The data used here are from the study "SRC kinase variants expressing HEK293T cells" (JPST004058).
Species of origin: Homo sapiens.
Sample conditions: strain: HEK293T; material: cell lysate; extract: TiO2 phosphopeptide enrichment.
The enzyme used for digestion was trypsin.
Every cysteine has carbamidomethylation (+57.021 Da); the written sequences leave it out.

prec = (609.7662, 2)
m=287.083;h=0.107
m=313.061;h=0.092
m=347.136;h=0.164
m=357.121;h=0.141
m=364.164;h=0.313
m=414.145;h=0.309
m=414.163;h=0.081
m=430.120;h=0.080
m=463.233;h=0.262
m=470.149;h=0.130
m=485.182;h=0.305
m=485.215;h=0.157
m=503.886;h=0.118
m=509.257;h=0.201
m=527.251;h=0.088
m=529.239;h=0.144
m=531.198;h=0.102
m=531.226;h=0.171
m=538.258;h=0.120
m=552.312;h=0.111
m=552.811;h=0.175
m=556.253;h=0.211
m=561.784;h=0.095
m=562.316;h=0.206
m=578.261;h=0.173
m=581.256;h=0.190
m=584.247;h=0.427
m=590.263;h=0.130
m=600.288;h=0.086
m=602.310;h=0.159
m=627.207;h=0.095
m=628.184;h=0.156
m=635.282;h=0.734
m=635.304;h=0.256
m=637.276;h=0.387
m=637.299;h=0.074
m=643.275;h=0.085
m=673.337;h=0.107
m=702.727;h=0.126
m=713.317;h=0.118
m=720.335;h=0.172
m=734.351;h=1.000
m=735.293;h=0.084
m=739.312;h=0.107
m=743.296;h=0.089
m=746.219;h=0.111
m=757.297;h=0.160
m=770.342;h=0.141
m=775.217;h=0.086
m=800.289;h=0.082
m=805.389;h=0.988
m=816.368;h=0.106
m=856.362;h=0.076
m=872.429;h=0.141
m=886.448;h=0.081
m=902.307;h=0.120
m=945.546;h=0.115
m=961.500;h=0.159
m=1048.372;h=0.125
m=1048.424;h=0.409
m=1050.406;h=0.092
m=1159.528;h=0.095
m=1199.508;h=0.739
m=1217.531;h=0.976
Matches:
- GIY(+79.97)AVGDVCGK [secure]
PTMs: phosphorylation on Y3
Monoisotopic mass: 1217.5152 Da
Explained intensity: 41%
Backbone bonds with an ion: 8 of 10
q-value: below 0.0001
Source protein: Glutathione reductase, mitochondrial (GSR, P00390)
Location: 369-379
Species: Homo sapiens
Peak identities:
- y3, 364.164
- y4, 463.233
- y5, 578.261
- y6, 635.282
- y7, 734.351
- y8, 805.389
- y9, 1048.424
- y10++, 581.256
- b3, 414.145
- b4, 485.182
- b5, 584.247
- y3-NH3, 347.136
- a5, 556.253